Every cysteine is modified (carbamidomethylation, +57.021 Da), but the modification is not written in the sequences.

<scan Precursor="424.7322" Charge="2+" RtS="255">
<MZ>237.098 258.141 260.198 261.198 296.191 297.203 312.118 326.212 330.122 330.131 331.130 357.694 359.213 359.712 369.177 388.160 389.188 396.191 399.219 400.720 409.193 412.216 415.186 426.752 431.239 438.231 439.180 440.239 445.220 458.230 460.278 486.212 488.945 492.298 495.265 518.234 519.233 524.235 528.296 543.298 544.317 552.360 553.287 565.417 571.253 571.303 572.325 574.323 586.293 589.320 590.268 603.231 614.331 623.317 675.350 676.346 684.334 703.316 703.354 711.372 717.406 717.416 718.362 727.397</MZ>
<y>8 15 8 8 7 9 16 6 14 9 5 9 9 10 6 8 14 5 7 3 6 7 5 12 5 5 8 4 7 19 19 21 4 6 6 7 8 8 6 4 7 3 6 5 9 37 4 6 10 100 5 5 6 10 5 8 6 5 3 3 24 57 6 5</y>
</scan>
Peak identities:
ion	m/z
y5	589.320
y6	717.416
y4	460.278
internal EEA-H2O	312.118
b3	389.188
b5-H2O	571.253
y6++	359.213
internal EEA	330.131
y2	260.198
b4	518.234
b6-H2O	684.334
Proposed peptide: MKEEAIK, 95%
Backbone bonds with an ion: 5 of 6 | Order taken from the database: I6-K7

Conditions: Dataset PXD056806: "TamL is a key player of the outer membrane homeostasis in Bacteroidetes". The sample originates from Flavobacterium johnsoniae. Conditions of this sample: medium: CYE medium. The peptides come from proteins digested with trypsin. Spectra from timsTOF Pro.